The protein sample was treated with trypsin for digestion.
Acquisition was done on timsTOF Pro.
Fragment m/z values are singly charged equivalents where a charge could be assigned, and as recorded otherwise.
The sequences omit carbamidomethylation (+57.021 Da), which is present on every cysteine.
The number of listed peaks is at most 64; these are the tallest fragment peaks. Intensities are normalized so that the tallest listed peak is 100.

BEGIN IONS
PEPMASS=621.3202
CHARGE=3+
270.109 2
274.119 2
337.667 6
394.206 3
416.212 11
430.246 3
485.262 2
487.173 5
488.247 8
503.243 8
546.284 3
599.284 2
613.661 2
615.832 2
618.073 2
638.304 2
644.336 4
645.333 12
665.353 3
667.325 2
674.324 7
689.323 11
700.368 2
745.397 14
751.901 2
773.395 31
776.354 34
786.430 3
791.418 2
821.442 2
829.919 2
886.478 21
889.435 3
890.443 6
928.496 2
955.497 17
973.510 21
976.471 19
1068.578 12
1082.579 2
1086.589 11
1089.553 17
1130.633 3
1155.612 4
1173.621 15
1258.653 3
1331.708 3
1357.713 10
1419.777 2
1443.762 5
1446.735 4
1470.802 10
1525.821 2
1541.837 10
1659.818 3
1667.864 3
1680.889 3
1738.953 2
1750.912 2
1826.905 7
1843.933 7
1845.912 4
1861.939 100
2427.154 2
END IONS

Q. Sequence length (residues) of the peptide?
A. It has 16 residues.

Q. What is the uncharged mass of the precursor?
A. First m/z − 1.00728, then × 3: 1860.939 Da.

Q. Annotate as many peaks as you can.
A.
416.212: y4
503.243: y5 +S
689.323: y6 +W
776.354: y7 +S
889.435: y8 +I
976.471: y9 +S
1089.553: y10 +L
1667.864: y14
488.247: b4
674.324: b5 +W
337.667: b5(2+)
773.395: b6 +V
886.478: b7 +L
973.510: b8 +S
1086.589: b9 +I
1173.621: b10 +S
1446.735: b12 +WS
829.919: b14(2+) +PD
955.497: b8-18
1068.578: b9-18
1155.612: b10-18
745.397: a6
1861.939: parent
270.109: internal-PDG
274.119: internal-SW

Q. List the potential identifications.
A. GHRHWVLSISWSPDGK - 0.99

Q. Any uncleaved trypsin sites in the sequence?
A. Missed sites: 1, after R3.

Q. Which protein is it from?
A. Notchless protein homolog 1 (Nle1, Q8VEJ4), residues 154 to 169.

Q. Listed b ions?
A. b4, b5, b6, b7, b8, b9, b10, b12 and b14.

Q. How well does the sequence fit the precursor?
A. theoretical_mz=621.3201; error=+0.2 ppm.